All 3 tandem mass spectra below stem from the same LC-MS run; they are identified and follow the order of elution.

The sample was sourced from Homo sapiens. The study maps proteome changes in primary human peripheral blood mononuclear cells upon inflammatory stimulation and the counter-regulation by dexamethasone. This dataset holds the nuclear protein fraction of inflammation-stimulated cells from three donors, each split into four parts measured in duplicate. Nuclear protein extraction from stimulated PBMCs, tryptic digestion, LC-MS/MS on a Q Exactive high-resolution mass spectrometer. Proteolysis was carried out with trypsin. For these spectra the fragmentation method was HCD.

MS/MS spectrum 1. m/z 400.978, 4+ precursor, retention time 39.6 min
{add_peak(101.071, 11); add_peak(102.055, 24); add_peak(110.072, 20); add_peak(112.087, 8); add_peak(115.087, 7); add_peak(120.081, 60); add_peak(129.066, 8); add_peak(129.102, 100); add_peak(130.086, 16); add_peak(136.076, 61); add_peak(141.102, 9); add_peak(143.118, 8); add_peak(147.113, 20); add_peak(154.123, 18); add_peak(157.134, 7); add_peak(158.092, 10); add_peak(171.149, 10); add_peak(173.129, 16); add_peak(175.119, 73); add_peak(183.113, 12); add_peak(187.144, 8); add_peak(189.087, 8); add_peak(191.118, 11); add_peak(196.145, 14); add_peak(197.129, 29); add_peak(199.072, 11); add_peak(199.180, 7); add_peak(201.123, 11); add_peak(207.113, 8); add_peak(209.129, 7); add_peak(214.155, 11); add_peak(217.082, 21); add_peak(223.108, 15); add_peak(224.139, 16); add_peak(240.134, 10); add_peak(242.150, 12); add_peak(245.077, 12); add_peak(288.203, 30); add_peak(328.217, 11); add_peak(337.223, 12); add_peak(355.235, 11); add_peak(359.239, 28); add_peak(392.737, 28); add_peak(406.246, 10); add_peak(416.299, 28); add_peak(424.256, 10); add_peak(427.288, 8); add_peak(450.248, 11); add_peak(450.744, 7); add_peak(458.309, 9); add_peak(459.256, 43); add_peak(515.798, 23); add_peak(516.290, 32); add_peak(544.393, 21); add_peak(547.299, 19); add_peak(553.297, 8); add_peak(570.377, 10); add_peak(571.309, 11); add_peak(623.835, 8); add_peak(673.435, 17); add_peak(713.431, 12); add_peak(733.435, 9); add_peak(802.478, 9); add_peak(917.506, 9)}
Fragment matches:
m/z 175.119: y1
m/z 288.203: y2
m/z 416.299: y3
m/z 544.393: y4
m/z 673.435: y5
m/z 337.223: y5²⁺
m/z 802.478: y6
m/z 917.506: y7
m/z 459.256: y7²⁺
m/z 515.798: y8²⁺
m/z 623.835: y10²⁺
m/z 242.150: b2
m/z 355.235: b3
m/z 571.309: b5
m/z 158.092: y1-NH3
m/z 328.217: y5-H2O²⁺
m/z 392.737: y6-H2O²⁺
m/z 450.248: y7-H2O²⁺
m/z 450.744: y7-NH3²⁺
m/z 224.139: b2-H2O
m/z 424.256: b4-H2O
m/z 553.297: b5-H2O
m/z 101.071: a1
m/z 214.155: a2
m/z 102.055: imm(E)
m/z 112.087: imm(R-NH3)
Candidate: QLLSELDEEKKIR 99%

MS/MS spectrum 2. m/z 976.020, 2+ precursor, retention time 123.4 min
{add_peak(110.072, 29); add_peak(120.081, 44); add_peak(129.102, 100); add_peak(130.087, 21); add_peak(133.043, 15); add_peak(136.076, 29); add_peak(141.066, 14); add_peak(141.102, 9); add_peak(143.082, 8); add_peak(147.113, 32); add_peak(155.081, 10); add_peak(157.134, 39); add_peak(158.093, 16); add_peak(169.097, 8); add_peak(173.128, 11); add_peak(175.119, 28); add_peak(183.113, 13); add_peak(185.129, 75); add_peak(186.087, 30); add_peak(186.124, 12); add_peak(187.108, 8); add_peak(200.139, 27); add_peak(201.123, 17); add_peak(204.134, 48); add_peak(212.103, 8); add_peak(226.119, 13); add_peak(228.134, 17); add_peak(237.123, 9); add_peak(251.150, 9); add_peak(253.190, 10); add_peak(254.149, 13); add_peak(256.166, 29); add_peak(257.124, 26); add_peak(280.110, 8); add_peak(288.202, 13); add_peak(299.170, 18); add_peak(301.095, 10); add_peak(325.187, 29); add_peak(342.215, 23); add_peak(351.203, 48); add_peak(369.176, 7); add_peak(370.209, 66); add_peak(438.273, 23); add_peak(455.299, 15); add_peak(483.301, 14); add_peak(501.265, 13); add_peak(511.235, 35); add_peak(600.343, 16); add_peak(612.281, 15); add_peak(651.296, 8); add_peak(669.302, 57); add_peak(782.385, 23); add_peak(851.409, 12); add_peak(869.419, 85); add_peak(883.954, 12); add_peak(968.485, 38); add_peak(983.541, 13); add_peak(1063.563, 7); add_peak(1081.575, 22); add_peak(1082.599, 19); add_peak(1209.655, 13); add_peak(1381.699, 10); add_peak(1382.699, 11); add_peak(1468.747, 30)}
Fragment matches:
m/z 147.113: y1
m/z 204.134: y2
m/z 351.203: y3
m/z 511.235: y4
m/z 612.281: y5
m/z 669.302: y6
m/z 782.385: y7
m/z 869.419: y8
m/z 968.485: y9
m/z 1081.575: y10
m/z 1209.655: y11
m/z 1381.699: y13
m/z 1468.747: y14
m/z 883.954: y17²⁺
m/z 185.129: b2
m/z 256.166: b3
m/z 370.209: b4
m/z 983.541: b10
m/z 129.102: y1-H2O
m/z 130.087: y1-NH3
m/z 186.124: y2-H2O
m/z 187.108: y2-NH3
m/z 651.296: y6-H2O
m/z 851.409: y8-H2O
m/z 1063.563: y10-H2O
m/z 157.134: a2
m/z 342.215: a4
m/z 143.082: int. AA
m/z 158.093: int. AN-CO
m/z 173.128: int. IS-CO
m/z 183.113: int. IS-H2O
m/z 186.087: int. AN
m/z 200.139: int. NI-CO
m/z 201.123: int. IS
m/z 228.134: int. NI
m/z 257.124: int. AAN
m/z 299.170: int. ANI
m/z 120.081: imm(F)
m/z 133.043: imm(C(cam))
m/z 1382.699: y13 isotope
Candidate: LAANISGDKLVSLGTC[Carbamidomethyl]FGK 99%

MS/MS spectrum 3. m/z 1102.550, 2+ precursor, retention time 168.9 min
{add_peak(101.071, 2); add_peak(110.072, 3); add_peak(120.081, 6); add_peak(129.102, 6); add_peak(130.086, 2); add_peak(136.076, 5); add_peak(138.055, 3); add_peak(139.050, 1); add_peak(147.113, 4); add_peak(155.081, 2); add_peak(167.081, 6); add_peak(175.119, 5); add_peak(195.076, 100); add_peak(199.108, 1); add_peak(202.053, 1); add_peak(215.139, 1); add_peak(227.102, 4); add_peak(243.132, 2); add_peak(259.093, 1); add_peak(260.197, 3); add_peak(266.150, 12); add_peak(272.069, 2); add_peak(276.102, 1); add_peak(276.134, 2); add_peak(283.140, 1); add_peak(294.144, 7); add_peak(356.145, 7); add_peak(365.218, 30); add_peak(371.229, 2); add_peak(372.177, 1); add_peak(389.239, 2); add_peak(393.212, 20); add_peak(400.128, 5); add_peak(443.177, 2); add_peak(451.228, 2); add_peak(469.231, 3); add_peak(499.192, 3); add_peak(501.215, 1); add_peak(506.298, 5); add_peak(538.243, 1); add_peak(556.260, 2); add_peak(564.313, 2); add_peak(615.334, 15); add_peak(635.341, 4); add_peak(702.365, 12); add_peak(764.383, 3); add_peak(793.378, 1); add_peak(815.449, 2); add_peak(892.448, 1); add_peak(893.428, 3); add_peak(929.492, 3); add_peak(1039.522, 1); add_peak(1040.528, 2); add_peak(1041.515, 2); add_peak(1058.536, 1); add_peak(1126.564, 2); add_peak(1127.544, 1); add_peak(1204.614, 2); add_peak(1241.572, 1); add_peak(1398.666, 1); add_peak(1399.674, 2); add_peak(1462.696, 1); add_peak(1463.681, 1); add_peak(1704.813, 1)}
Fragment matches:
m/z 147.113: y1
m/z 260.197: y2
m/z 389.239: y3
m/z 615.334: y5
m/z 702.365: y6
m/z 815.449: y7
m/z 929.492: y8
m/z 1204.614: y10
m/z 1462.696: y12
m/z 1704.813: y14
m/z 129.102: y1-H2O
m/z 130.086: y1-NH3
m/z 371.229: y3-H2O
m/z 1040.528: y9-NH3
m/z 101.071: imm(Q)
m/z 120.081: imm(F)
Candidate: [Acetyl]-QMVVLEEEFQNISPEELK 99%